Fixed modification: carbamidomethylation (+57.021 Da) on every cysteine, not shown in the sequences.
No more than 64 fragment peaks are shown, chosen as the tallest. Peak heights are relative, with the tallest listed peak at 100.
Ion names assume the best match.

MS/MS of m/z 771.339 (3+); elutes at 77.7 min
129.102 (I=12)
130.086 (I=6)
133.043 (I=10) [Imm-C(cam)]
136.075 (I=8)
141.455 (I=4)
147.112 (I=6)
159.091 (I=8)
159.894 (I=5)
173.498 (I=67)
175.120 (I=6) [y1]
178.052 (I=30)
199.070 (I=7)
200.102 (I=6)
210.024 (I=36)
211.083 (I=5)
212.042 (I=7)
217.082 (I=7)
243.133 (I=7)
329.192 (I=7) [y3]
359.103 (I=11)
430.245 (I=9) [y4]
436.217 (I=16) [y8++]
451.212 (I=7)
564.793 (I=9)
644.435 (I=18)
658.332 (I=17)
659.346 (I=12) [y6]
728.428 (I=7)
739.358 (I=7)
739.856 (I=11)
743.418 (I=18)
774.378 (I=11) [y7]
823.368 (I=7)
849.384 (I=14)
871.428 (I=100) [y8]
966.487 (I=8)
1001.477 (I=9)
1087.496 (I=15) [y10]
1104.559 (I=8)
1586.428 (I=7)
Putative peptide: QTFESETLECSEPDTQTGPR
Probability: 0.90
Molecular formula: C94H146N26O40S
Share of listed intensity explained: 33%
Cleavages seen: 7 of 19
Taxon: Mus musculus
Neutral mass: 2310.995 Da
Residues the ladder does not order: Q1-C10, S11-E12, T15-Q16, G18-P19

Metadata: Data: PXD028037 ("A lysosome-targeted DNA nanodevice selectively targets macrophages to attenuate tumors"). Origin (species): Mus musculus. The peptides result from digestion with trypsin. Spectra were recorded on Orbitrap Fusion Lumos using HCD fragmentation.